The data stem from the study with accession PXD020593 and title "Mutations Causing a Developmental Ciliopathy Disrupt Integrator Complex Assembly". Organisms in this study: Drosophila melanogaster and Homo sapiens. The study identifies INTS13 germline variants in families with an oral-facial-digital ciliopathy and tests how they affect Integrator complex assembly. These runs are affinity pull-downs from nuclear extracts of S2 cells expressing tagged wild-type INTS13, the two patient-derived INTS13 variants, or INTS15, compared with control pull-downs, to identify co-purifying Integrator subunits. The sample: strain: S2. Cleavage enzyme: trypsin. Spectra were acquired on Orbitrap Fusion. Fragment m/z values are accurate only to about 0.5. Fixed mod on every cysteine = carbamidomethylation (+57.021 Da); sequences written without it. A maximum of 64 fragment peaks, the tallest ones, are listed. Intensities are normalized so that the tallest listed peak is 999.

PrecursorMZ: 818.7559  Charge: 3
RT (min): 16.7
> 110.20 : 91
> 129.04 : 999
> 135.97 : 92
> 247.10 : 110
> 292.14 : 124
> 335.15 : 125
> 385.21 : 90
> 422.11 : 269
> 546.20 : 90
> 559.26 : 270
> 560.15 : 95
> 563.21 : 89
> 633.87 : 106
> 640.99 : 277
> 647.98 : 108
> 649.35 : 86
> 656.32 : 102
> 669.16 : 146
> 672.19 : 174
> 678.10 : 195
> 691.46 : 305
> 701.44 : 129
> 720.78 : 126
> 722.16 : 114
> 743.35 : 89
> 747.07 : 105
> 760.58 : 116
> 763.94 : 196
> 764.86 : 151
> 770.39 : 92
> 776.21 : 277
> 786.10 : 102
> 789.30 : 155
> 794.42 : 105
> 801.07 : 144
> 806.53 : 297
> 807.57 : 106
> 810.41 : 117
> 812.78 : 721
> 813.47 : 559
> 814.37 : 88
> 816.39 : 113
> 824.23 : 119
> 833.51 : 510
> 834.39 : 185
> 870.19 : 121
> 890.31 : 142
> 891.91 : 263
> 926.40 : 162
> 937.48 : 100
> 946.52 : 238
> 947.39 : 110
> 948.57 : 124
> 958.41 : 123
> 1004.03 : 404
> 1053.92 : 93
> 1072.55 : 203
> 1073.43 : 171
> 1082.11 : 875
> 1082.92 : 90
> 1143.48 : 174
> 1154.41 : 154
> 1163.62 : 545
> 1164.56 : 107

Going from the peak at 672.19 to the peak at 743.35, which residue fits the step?
Between the peaks lies a gap of 71.16, matching alanine (A), for which the residue mass is 71.04.

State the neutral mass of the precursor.
2453.246 Da, obtained as 3 × (m/z − 1.00728).

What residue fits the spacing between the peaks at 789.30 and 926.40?
It works out to 137.10, which fits histidine (H) (residue mass 137.06).

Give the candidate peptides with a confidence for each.
KYGVDLIHFTHANNTAIHSSTK
Chance of being right: 0.99

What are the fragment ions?
y3 (335.15), y4 (422.11), y5 (559.26), y6 (672.19), y7 (743.35), y9 (958.41), y10 (1072.55), y11 (1143.48), y12^2 (640.99), y13^2 (691.46), y15^2 (833.51), y16^2 (890.31), y17^2 (946.52), y18^2 (1004.03), y19^2 (1053.92), y20^2 (1082.11), y21^2 (1163.62), b2 (292.14), b5 (563.21), b7 (789.30), b8 (926.40), b11^2 (656.32), b16^2 (891.91), b17^2 (948.57), y1-18 (129.04), b5-17 (546.20), b21^2 or y21-18^2 (1154.41), precursor-18^3 (812.78), imm. Y (135.97), y5 13C (560.15)

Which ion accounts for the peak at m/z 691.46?
The ion y13^2 accounts for m/z 691.46: the last 13 residues (THANNTAIHSSTK), charge 2+.

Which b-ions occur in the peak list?
b2, b5, b7, b8, b11, b16 and b17.

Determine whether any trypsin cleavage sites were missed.
Uncut after K1; total 1.